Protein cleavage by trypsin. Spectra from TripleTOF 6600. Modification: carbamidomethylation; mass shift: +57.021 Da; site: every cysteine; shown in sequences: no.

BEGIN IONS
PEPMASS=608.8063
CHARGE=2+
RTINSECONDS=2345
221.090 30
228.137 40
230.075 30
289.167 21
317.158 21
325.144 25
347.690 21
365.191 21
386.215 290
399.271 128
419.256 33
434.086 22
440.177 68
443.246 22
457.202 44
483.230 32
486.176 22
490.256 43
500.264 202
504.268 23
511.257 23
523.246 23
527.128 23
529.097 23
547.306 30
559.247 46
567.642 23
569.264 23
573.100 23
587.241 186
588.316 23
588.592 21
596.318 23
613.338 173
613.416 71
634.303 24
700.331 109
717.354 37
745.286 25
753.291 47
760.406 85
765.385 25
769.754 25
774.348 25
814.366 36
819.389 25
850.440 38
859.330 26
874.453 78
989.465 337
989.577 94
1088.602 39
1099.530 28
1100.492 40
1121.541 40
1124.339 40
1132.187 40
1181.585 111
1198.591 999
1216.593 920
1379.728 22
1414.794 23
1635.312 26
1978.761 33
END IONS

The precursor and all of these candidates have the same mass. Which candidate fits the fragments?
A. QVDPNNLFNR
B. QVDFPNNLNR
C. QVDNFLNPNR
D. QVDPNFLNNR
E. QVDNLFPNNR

QVDNFLNPNR, candidate C. Count the b and y ions that match: 4 for A, 4 for B, 10 for C, 4 for D and 8 for E.

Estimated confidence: confident, 99%
Marked peaks: 289.167 = y2 +NR | 386.215 = y3 +P | 500.264 = y4 +N | 613.338 = y5 +L | 760.406 = y6 +F | 874.453 = y7 +N | 989.465 = y8 +D | 228.137 = b2 +QV | 457.202 = b4 +DN | 717.354 = b6 +FL | 483.230 = y4-NH3 | 596.318 = y5-NH3 | 440.177 = b4-NH3 | 587.241 = b5-NH3 | 700.331 = b6-NH3 | 814.366 = b7-NH3